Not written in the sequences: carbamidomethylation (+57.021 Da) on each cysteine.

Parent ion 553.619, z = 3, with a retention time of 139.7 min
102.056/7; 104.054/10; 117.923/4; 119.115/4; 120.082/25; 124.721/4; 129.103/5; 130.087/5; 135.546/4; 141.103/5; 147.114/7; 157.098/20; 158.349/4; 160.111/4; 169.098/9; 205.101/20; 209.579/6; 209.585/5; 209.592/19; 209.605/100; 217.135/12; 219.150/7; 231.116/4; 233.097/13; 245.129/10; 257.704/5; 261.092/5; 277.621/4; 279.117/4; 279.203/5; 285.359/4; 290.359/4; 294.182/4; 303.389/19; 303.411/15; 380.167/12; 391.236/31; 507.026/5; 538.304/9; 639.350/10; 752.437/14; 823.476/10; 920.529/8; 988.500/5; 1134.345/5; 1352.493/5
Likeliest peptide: TMFVMEPAITFPFK - very strong
Modified residues: none
Chemical formula: C80H119N15O19S2
Calculated monoisotopic mass: 1657.8248 Da
Explained intensity: 39%
Bond coverage: 10 of 13
From protein: Probable cytochrome P450 12d1 proximal, mitochondrial (Cyp12d1-p, P82712)
Protein positions: 502-515
Observed mass: 1657.835 Da
Stretches of unproven order: T1-M2, V4-E6
Peak assignments:
- imm E, 102.056
- imm M, 104.054
- imm F, 120.082
- y1-H2O, 129.103
- y1-NH3, 130.087
- y1, 147.114
- a2, 205.101
- b2, 233.097
- y2, 294.182
- b3, 380.167
- y3, 391.236
- y4, 538.304
- y5, 639.350
- y6, 752.437
- y7, 823.476
- y8, 920.529

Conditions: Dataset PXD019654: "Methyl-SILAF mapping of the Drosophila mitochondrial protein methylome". Organism: Drosophila melanogaster. The study maps mitochondrial protein methylation in Drosophila larvae using stable isotope labelling of amino acids in flies (methyl-SILAF) on holidic food. These runs appear to test whether folate species contribute methyl groups to proteins: larvae were fed heavy-labelled serine and total lysates were compared with a background run. Digested with trypsin. Tandem mass spectra were obtained by HCD.